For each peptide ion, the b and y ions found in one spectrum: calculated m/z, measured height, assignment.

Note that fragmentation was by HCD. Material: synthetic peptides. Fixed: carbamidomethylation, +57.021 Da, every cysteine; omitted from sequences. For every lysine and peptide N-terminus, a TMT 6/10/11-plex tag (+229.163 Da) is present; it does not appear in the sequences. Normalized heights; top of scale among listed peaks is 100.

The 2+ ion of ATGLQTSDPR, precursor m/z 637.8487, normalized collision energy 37
175.119 12 y1
272.172 100 y2
301.207 5 b1
402.255 4 b2
459.276 5 b3
572.361 6 b4
700.419 5 b5
801.467 2 b6
888.499 2 b7
1003.526 36 b8

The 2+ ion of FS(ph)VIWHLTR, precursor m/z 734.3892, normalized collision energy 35
175.119 98 y1
276.167 33 y2
377.239 98 b1
389.251 32 y3
526.310 60 y4
540.267 27 b6++
544.237 21 b2
596.810 6 b7++
643.305 8 b3
712.389 100 y5
756.389 37 b4
825.473 48 y6
924.541 89 y7
942.469 16 b5

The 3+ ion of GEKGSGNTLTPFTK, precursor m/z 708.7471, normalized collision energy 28
361.226 11 y4++
376.276 5 y1
387.250 1 b3++
411.750 5 y5++
416.234 2 b2
459.276 2 b5++
477.323 8 y2
487.787 1 b6++
544.809 6 b7++
595.333 20 b8++
624.392 5 y3
651.875 40 b9++
702.398 100 b10++
721.445 61 y4
822.492 14 y5
824.459 2 b12++
855.004 1 y12++
874.983 1 b13++
935.576 2 y6
1302.742 2 b9
1403.789 1 b10

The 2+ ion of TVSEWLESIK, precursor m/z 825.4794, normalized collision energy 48
331.218 100 b1
376.276 59 y1
430.286 40 b2
489.360 10 y2
517.318 35 b3
576.392 20 y3
646.361 62 b4
705.434 7 y4
818.518 5 y5
832.440 17 b5
945.524 6 b6
1004.598 2 y6
1074.567 5 b7
1161.599 1 b8

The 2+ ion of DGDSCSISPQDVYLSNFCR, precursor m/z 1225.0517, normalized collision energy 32
175.119 10 y1
335.150 5 y2
345.197 40 b1
402.219 5 b2
482.218 5 y3
517.246 100 b3
596.261 10 y4
604.278 10 b4
683.293 25 y5
764.308 15 b5
796.377 15 y6
851.340 30 b6
959.440 20 y7
964.424 40 b7
1051.456 55 b8
1058.509 60 y8
1173.536 10 y9
1391.595 25 b11
1398.647 30 y11
1485.679 20 y12
1490.663 5 b12

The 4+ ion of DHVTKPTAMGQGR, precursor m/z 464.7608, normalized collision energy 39
175.119 6 y1
232.140 4 y2
241.632 28 b2++
291.166 7 b3++
341.690 12 b4++
345.197 46 b1
347.215 13 b5+++
360.199 3 y3
379.566 2 b6+++
409.203 2 y8++
413.248 2 b7+++
417.220 30 y4
482.256 100 b2
520.319 25 b5++
548.261 19 y5
581.324 5 b3
587.832 11 y9++
619.298 18 y6
638.356 16 y10++
654.887 2 b8++
682.372 2 b4
687.890 2 y11++
720.346 14 y7
817.398 18 y8

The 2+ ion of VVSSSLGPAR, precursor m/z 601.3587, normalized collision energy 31
175.119 49 y1
329.239 46 b1
343.209 3 y3
400.230 8 y4
428.307 22 b2
513.314 7 y5
515.339 12 b3
600.346 10 y6
602.371 15 b4
687.378 18 y7
689.403 35 b5
774.410 47 y8
802.487 33 b6
859.509 65 b7
873.479 100 y9
1027.599 36 b9

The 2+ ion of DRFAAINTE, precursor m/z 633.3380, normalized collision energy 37
148.060 21 y1
249.108 39 y2
345.197 21 b1
360.206 15 b4++
363.151 6 y3
395.724 48 b5++
452.266 34 b6++
501.298 11 b2
509.288 100 b7++
559.811 28 b8++
648.367 3 b3
719.404 16 b4
790.441 64 b5
903.525 37 b6
921.479 24 y8
1017.568 40 b7

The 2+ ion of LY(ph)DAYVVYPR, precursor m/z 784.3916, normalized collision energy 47
175.119 62 y1
272.172 66 y2
343.254 35 b1
435.235 24 y3
534.303 15 y4
586.284 13 b2
633.372 9 y5
701.311 100 b3
772.348 75 b4
796.435 6 y6
867.472 32 y7
935.411 49 b5
982.499 2 y8
1034.480 12 b6

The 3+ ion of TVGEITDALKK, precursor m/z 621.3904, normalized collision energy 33
331.218 10 b1
367.270 3 y2++
376.276 9 y1
423.812 4 y3++
430.286 8 b2
459.331 100 y4++
487.308 2 b3
516.845 4 y5++
567.368 6 y6++
616.350 10 b4
623.910 9 y7++
716.942 12 y9++
729.434 3 b5
733.534 3 y2
743.948 8 b10++
766.477 10 y10++
830.482 2 b6
945.509 21 b7
1016.546 1 b8

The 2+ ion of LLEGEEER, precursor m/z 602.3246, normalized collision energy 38
175.119 88 y1
304.162 100 y2
343.254 58 b1
433.204 26 y3
456.338 34 b2
562.247 2 y4
585.381 43 b3
619.268 46 y5
642.402 27 b4
748.311 17 y6
771.445 57 b5
861.395 40 y7
900.488 50 b6
1029.530 23 b7